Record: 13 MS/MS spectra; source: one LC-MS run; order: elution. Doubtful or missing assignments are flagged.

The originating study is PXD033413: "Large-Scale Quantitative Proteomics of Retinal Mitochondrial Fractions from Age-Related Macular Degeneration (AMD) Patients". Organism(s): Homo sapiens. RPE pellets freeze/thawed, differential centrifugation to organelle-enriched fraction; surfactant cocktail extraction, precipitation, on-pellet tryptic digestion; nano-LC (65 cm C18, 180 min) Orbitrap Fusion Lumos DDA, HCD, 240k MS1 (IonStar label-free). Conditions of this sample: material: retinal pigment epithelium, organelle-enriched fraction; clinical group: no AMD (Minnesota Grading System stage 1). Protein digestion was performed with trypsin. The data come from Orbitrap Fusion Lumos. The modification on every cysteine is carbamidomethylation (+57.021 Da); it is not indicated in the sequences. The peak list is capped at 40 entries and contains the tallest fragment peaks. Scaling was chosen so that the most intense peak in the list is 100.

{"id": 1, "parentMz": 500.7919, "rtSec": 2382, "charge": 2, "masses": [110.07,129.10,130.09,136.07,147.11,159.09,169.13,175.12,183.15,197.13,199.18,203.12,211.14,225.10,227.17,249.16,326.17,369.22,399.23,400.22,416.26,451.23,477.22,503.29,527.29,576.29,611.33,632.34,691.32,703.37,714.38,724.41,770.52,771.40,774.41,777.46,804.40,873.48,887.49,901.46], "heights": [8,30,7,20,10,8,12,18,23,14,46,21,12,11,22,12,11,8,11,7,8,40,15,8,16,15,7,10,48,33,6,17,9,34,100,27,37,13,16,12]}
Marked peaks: {"175.12": "y1", "199.18": "a2", "227.17": "b2", "503.29": "y4", "632.34": "y5", "703.37": "y6", "774.41": "y7", "887.49": "y8"}
First choice: ILAAEQLSR (0.99)

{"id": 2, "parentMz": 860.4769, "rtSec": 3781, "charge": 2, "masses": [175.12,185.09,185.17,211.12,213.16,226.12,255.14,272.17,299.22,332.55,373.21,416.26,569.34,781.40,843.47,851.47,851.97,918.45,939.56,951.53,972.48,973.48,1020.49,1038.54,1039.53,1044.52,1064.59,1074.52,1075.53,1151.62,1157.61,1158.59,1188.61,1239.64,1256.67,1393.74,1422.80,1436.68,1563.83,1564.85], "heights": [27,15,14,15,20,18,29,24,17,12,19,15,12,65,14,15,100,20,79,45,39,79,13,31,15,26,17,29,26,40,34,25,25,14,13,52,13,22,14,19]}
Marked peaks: {"175.12": "y1", "185.09": "int. PS", "185.17": "int. VL-CO", "211.12": "b2-NH3", "213.16": "int. VL", "255.14": "y2-NH3", "272.17": "y2", "299.22": "a3", "569.34": "y5", "781.40": "b9", "851.47": "precursor-H2O++", "851.97": "precursor-NH3++", "939.56": "y9", "1038.54": "b12", "1151.62": "b13", "1393.74": "y15", "1563.83": "y17"}
First choice: RAVPGGAGDASVLPSLPR (0.90)

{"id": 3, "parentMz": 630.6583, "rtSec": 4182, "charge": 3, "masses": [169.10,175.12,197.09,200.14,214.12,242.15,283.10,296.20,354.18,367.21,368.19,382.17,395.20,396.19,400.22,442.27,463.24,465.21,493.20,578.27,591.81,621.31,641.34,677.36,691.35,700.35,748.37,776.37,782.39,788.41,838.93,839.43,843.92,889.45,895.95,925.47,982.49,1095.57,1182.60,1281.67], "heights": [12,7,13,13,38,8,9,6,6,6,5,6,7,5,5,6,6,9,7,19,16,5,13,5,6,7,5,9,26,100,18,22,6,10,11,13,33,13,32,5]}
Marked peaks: {"175.12": "y1", "197.09": "b2-NH3", "214.12": "b2", "283.10": "int. N(-nh3)GGA", "382.17": "int. NIN(-nh3)G", "395.20": "int. SLGH", "463.24": "y9++", "578.27": "y6", "591.81": "y12++", "641.34": "y13++", "691.35": "y7", "782.39": "y17++", "788.41": "y8", "838.93": "y18++", "839.43": "y18++ isotope", "895.95": "y19++", "925.47": "y9", "982.49": "y10", "1095.57": "y11", "1182.60": "y12", "1281.67": "y13"}
First choice: VNIN(-nh3)GGAVSLGHPIGMSGAR (0.70); alternatively another sequence or form (0.30)

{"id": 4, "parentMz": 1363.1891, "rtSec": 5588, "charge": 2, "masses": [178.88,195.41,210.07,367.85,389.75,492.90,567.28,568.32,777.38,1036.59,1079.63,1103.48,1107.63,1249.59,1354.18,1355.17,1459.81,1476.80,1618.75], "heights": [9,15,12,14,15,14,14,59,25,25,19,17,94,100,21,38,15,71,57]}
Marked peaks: {"568.32": "b5", "777.38": "y7", "1036.59": "b9", "1079.63": "a10", "1107.63": "b10", "1249.59": "y11", "1354.18": "precursor-H2O++", "1476.80": "b14", "1618.75": "y15"}
First choice: RKPADLQNLAPGTNPPFMTFD(-h2o)GEVK (0.25); alternatively RKPADLQNLAPGTNPPFMT(-h2o)FDGEVK (0.10); alternatively another sequence or form (0.65)

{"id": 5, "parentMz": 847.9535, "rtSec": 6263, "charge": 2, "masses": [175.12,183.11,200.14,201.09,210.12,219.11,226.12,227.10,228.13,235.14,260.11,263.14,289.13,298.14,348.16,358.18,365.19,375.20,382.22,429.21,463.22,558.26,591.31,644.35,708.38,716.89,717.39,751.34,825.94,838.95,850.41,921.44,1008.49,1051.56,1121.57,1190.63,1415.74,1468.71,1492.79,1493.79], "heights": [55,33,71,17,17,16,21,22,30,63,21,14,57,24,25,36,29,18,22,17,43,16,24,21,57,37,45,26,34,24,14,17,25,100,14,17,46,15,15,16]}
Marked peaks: {"175.12": "y1", "235.14": "a2", "263.14": "b2", "382.22": "int. PQR", "644.35": "b5", "708.38": "y12-NH3++", "716.89": "y12++", "717.39": "y12++ isotope", "838.95": "precursor-H2O++", "1051.56": "y9", "1190.63": "y10-NH3", "1415.74": "y12-NH3"}
First choice: YVPQRPYMTLGTLR (0.60); alternatively another sequence or form (0.40)

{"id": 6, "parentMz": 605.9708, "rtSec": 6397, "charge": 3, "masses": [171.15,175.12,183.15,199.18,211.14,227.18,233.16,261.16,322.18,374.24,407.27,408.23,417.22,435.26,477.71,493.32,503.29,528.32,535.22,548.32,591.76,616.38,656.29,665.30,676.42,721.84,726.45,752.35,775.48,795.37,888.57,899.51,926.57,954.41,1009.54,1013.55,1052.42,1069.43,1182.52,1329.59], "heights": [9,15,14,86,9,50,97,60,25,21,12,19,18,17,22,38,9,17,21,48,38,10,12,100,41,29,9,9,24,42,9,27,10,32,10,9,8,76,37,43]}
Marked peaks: {"175.12": "y1", "199.18": "a2", "227.18": "b2", "233.16": "int. LF-CO", "261.16": "int. LF", "374.24": "b3", "408.23": "int. FIF", "417.22": "y3", "477.71": "y8++", "535.22": "y9++", "591.76": "y10++", "656.29": "y11-H2O++", "665.30": "y11++", "721.84": "y12++", "752.35": "y6", "795.37": "y13++", "954.41": "y8", "1069.43": "y9", "1182.52": "y10", "1329.59": "y11"}
First choice: ILFIFIDSDHTD(-h2o)NQR (0.50); alternatively ILFIFIDSDHT(-h2o)DNQR (0.20); alternatively ILFIFIDSD(-h2o)HTDNQR (0.15); alternatively another sequence or form (0.15)

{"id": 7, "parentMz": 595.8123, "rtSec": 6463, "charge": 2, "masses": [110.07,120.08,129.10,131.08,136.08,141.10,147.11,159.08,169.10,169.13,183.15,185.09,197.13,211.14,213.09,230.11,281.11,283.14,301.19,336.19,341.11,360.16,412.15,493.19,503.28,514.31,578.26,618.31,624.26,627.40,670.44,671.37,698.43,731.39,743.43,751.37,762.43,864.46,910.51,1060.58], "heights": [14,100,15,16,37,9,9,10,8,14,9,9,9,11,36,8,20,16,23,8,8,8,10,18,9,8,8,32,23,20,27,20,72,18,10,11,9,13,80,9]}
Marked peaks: {"120.08": "imm. F", "281.11": "y2", "360.16": "int. PDF", "493.19": "y4", "514.31": "b4", "627.40": "b5", "670.44": "a6", "698.43": "b6", "910.51": "b8"}
First choice: RPLFLAPDFD (0.70); alternatively another sequence or form (0.30)

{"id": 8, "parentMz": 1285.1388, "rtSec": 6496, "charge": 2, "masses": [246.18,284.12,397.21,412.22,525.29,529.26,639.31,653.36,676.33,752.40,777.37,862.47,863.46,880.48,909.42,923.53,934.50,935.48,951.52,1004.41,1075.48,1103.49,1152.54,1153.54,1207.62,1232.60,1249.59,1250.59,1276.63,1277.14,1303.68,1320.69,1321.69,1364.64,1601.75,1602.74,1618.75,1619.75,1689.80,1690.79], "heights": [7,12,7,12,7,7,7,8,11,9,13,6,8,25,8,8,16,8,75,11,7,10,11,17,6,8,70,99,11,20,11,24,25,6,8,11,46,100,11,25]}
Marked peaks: {"246.18": "y2", "284.12": "int. PAD", "397.21": "int. PADL", "412.22": "b4", "529.26": "y5", "639.31": "int. PADLQN", "653.36": "b6", "676.33": "y6", "777.37": "y7", "862.47": "b8-H2O", "863.46": "b8-NH3", "880.48": "b8", "923.53": "a9", "934.50": "b9-NH3", "951.52": "b9", "1152.54": "y10", "1153.54": "b22-H2O++", "1249.59": "y11", "1250.59": "y11 isotope", "1276.63": "precursor-NH3++", "1277.14": "precursor-NH3++ isotope", "1320.69": "b13", "1321.69": "b13 isotope", "1618.75": "y15", "1689.80": "y16"}
First choice: KPADLQNLAPGTNPPFMTFD(-h2o)GEVK (0.25); alternatively KPADLQNLAPGTNPPFMTFDGE(-h2o)VK (0.15); alternatively another sequence or form (0.60)

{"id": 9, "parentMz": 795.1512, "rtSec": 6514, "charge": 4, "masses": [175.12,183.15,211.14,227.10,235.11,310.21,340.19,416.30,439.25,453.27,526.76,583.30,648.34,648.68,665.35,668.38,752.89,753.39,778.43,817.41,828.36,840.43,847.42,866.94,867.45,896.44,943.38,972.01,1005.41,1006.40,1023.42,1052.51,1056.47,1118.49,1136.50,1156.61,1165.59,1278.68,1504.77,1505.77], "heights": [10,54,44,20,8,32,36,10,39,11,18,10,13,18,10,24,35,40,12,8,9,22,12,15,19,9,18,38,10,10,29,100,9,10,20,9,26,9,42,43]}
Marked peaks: {"175.12": "y1", "183.15": "int. PI-CO", "211.14": "int. PI", "227.10": "int. EP", "235.11": "b2", "310.21": "int. IVP", "340.19": "int. PEI", "416.30": "y3", "439.25": "int. PIVE", "453.27": "int. PEIL", "526.76": "y9++", "583.30": "y10++", "648.34": "y17+++", "648.68": "y17+++ isotope", "665.35": "int. PIVEPE", "668.38": "y5", "752.89": "y13++", "753.39": "y13++ isotope", "817.41": "y14++", "840.43": "y7", "866.94": "y15++", "867.45": "y15++ isotope", "972.01": "y17++", "1005.41": "b9-H2O", "1006.40": "b9-NH3", "1023.42": "b9", "1052.51": "y9", "1118.49": "b10-H2O", "1136.50": "b10", "1165.59": "y10", "1278.68": "y11", "1504.77": "y13", "1505.77": "y13 isotope"}
First choice: YASICQQN(deam)GIVPIVEPEILPDGDHDLKR (0.90)

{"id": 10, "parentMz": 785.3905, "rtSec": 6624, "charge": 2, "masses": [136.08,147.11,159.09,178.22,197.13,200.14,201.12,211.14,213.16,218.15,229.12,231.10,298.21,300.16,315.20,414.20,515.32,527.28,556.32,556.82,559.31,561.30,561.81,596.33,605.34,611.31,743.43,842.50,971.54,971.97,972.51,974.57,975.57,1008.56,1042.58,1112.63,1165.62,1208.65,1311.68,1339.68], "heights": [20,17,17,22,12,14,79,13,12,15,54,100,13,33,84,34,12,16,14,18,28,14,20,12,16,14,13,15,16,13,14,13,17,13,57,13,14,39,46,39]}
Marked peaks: nothing assigned
First choice: unknown

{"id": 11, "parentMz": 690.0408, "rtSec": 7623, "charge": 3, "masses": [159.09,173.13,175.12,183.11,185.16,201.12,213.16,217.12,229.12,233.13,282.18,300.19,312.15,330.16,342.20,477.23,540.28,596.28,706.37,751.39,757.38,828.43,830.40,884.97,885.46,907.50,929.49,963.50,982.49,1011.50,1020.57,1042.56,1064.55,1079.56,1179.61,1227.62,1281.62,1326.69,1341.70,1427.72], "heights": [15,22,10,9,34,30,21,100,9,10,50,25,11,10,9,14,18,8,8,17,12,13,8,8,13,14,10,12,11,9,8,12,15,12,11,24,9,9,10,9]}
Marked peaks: {"173.13": "a2", "183.11": "b2-H2O", "185.16": "int. VI-CO", "201.12": "b2", "213.16": "int. VI", "217.12": "y2", "229.12": "int. VE", "282.18": "b3-H2O", "300.19": "b3", "312.15": "int. VET-H2O", "330.16": "int. VET", "342.20": "int. IVE", "477.23": "y4", "596.28": "y5-H2O", "828.43": "y14++", "884.97": "y15++", "885.46": "y15++ isotope", "963.50": "y8", "1064.55": "y9", "1227.62": "y10", "1326.69": "y11", "1427.72": "y12"}
First choice: ISVIVETVYTHVLHPYPT (0.99)

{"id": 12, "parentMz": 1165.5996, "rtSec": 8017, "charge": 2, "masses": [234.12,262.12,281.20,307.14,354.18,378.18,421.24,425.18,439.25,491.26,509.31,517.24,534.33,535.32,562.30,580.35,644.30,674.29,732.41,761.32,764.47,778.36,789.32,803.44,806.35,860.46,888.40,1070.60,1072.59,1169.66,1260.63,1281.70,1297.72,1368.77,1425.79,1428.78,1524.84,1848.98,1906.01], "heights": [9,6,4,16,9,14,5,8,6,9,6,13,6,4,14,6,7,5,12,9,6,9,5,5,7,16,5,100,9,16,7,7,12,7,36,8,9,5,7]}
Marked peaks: {"234.12": "a2", "262.12": "b2", "307.14": "y2", "378.18": "y3", "425.18": "b3", "491.26": "y4", "562.30": "y5", "732.41": "y7", "789.32": "b8-NH3", "803.44": "y8", "806.35": "b8", "860.46": "y9", "888.40": "b9-NH3", "1070.60": "y11", "1169.66": "y12", "1297.72": "y13", "1368.77": "y14", "1425.79": "y15", "1524.84": "y16", "1848.98": "y20", "1906.01": "y21"}
First choice: NFYGGN(-nh3)GIVGAQVPLGAGIALACK (0.70); alternatively another sequence or form (0.30)

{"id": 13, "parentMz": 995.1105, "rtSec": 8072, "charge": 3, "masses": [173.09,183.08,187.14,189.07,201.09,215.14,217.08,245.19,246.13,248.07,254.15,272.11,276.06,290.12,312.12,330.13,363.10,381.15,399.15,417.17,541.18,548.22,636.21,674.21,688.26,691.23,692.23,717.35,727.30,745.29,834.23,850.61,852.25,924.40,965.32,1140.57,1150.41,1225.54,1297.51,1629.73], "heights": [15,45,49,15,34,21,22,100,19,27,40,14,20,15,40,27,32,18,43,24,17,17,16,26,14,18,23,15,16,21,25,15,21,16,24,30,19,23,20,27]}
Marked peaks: {"173.09": "a2", "183.08": "b2-H2O", "187.14": "int. LT-CO", "189.07": "int. GM", "201.09": "b2", "215.14": "int. LT", "217.08": "int. ES", "245.19": "y2", "248.07": "int. SC", "272.11": "int. MGT-H2O", "276.06": "int. CD", "290.12": "int. MGT", "312.12": "b3-H2O", "330.13": "b3", "363.10": "int. SCD", "399.15": "b4-H2O", "417.17": "b4", "674.21": "b6-H2O", "692.23": "b6", "717.35": "y8-H2O", "834.23": "b7-H2O", "852.25": "b7", "965.32": "b8", "1150.41": "b10", "1225.54": "b24++", "1297.51": "b11"}
First choice: EAESCDCLQGFQLTHSLGGGTGSGMGTLL (0.90)